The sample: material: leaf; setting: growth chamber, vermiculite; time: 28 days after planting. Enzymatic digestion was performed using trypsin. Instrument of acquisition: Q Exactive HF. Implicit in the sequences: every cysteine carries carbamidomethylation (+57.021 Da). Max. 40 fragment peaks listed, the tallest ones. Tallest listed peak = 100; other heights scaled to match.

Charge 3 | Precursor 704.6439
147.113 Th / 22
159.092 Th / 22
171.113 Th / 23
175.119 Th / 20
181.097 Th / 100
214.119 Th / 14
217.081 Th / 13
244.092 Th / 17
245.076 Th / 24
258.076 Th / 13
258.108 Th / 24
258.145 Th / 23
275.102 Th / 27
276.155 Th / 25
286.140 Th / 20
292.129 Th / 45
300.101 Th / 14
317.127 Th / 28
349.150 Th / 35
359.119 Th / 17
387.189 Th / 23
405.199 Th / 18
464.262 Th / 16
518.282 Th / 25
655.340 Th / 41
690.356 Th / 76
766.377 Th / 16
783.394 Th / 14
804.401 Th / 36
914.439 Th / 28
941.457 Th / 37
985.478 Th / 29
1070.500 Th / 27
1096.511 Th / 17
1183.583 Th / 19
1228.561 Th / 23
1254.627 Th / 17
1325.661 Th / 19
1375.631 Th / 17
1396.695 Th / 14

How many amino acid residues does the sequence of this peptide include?
A total of 17 residues.

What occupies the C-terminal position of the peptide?
K (lysine).

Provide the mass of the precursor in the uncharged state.
(m/z − 1.00728) × 3 = 2110.910 Da.

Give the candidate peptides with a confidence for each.
- YQGMQEFDQAMQHLEEK (confidence 0.99)

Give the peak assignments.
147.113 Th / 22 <y1>
159.092 Th / 22 <?>
171.113 Th / 23 <?>
175.119 Th / 20 <?>
181.097 Th / 100 <?>
214.119 Th / 14 <?>
217.081 Th / 13 <?>
244.092 Th / 17 <int DQ>
245.076 Th / 24 <?>
258.076 Th / 13 <?>
258.108 Th / 24 <int QE>
258.145 Th / 23 <y2-H2O>
275.102 Th / 27 <b2-NH3>
276.155 Th / 25 <y2>
286.140 Th / 20 <?>
292.129 Th / 45 <b2>
300.101 Th / 14 <?>
317.127 Th / 28 <int QGM>
349.150 Th / 35 <b3>
359.119 Th / 17 <?>
387.189 Th / 23 <y3-H2O>
405.199 Th / 18 <y3>
464.262 Th / 16 <?>
518.282 Th / 25 <y4>
655.340 Th / 41 <y5>
690.356 Th / 76 <?>
766.377 Th / 16 <y6-NH3>
783.394 Th / 14 <y6>
804.401 Th / 36 <?>
914.439 Th / 28 <y7>
941.457 Th / 37 <?>
985.478 Th / 29 <y8>
1070.500 Th / 27 <?>
1096.511 Th / 17 <y9-NH3>
1183.583 Th / 19 <?>
1228.561 Th / 23 <y10>
1254.627 Th / 17 <?>
1325.661 Th / 19 <?>
1375.631 Th / 17 <y11>
1396.695 Th / 14 <?>

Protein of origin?
1,4-alpha-glucan-branching enzyme 1, chloroplastic/amyloplastic (LOC100785968, I1NAK8), residues 723 to 739.

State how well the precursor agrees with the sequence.
The calculated m/z is 704.6436, so the error is +0.5 ppm.